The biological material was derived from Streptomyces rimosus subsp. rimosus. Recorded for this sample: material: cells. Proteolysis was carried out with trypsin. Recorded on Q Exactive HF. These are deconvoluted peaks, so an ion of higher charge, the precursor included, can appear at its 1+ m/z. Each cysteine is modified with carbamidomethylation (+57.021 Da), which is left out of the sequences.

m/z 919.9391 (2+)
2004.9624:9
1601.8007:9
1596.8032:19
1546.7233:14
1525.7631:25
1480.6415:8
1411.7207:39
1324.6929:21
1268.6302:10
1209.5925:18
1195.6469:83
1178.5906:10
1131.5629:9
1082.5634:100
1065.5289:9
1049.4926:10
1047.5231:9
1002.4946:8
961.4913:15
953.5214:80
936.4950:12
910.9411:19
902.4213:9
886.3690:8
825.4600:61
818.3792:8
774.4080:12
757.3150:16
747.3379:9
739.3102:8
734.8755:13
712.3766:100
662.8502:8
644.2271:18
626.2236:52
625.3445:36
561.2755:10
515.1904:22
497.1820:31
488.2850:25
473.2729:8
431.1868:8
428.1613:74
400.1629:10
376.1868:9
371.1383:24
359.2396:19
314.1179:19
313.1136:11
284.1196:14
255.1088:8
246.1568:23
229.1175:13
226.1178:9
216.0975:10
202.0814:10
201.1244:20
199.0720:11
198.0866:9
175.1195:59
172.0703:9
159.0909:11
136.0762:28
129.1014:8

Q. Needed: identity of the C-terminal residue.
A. Arginine (R)

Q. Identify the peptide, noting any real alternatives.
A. (pyro)-QMAGGSELEQLSHELAR - 99%

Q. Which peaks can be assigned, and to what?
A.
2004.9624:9 [unassigned]
1601.8007:9 [unassigned]
1596.8032:19 [y15]
1546.7233:14 [unassigned]
1525.7631:25 [y14]
1480.6415:8 [b14]
1411.7207:39 [y12]
1324.6929:21 [y11]
1268.6302:10 [unassigned]
1209.5925:18 [unassigned]
1195.6469:83 [y10]
1178.5906:10 [unassigned]
1131.5629:9 [unassigned]
1082.5634:100 [y9]
1065.5289:9 [y9-NH3]
1049.4926:10 [unassigned]
1047.5231:9 [unassigned]
1002.4946:8 [unassigned]
961.4913:15 [unassigned]
953.5214:80 [y8]
936.4950:12 [y8-NH3]
910.9411:19 [parent-H2O^2]
902.4213:9 [unassigned]
886.3690:8 [b9]
825.4600:61 [y7]
818.3792:8 [unassigned]
774.4080:12 [unassigned]
757.3150:16 [b8]
747.3379:9 [unassigned]
739.3102:8 [b8-H2O]
734.8755:13 [y13^2]
712.3766:100 [y6]
662.8502:8 [y11^2]
644.2271:18 [unassigned]
626.2236:52 [b7-H2O]
625.3445:36 [y5]
561.2755:10 [unassigned]
515.1904:22 [b6]
497.1820:31 [b6-H2O]
488.2850:25 [y4]
473.2729:8 [unassigned]
431.1868:8 [unassigned]
428.1613:74 [b5]
400.1629:10 [a5]
376.1868:9 [unassigned]
371.1383:24 [b4]
359.2396:19 [y3]
314.1179:19 [b3]
313.1136:11 [unassigned]
284.1196:14 [unassigned]
255.1088:8 [unassigned]
246.1568:23 [y2]
229.1175:13 [unassigned]
226.1178:9 [unassigned]
216.0975:10 [unassigned]
202.0814:10 [GGS internal]
201.1244:20 [LS internal]
199.0720:11 [unassigned]
198.0866:9 [unassigned]
175.1195:59 [y1]
172.0703:9 [unassigned]
159.0909:11 [unassigned]
136.0762:28 [unassigned]
129.1014:8 [unassigned]

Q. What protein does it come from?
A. Galactose/methyl galactoside import ATP-binding protein MglA (mglA1, A0ABY3Z0J2), residues 262 to 278.

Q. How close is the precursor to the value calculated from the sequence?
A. Calc. m/z 919.9387, error +0.4 ppm.

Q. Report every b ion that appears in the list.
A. b3, b4, b5, b6, b8, b9 and b14.

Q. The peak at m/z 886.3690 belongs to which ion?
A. Assignment for m/z 886.3690: b9, i.e. the first 9 residues (QMAGGSELE), charge 1+.